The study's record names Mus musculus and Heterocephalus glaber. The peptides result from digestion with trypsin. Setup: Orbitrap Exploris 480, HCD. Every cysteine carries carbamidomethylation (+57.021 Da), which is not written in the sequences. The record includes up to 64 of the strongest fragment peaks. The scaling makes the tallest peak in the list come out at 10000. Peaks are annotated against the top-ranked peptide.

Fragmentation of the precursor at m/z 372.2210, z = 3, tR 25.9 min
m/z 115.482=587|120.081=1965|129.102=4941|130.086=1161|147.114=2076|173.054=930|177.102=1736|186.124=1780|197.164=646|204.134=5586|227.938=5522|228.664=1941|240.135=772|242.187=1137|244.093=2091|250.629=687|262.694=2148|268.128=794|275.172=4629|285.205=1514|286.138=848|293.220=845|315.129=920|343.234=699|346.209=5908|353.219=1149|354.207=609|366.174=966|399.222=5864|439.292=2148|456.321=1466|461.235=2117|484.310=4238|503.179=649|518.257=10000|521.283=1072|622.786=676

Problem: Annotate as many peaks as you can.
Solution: 147.114 (y1 +K) | 204.134 (y2 +G) | 275.172 (y3 +A) | 346.209 (y4 +A) | 461.235 (y5 +D) | 518.257 (y6 +G) | 242.187 (b2 +LK) | 484.310 (b4 +EL) | 129.102 (y1-18) | 130.086 (y1-17) | 186.124 (y2-18) | 250.629 (y6-18^2+) | 353.219 (b3-18) | 343.234 (a3) | 456.321 (a4) | 173.054 (int. GD) | 244.093 (int. GDA) | 286.138 (int. IGD) | 315.129 (int. GDAA) | 399.222 (int. LIGD)

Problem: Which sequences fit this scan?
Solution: LKELIGDAAGK (firm, 99%)

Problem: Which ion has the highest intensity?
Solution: The peak at m/z 518.257 belongs to y6, i.e. the last 6 residues (GDAAGK), charge 1+.

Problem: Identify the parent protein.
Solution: Argininosuccinate lyase (ASL, A0A0N8ESY0, Heterocephalus glaber), residues 96 to 106; it is shared, with other genes numbering 1.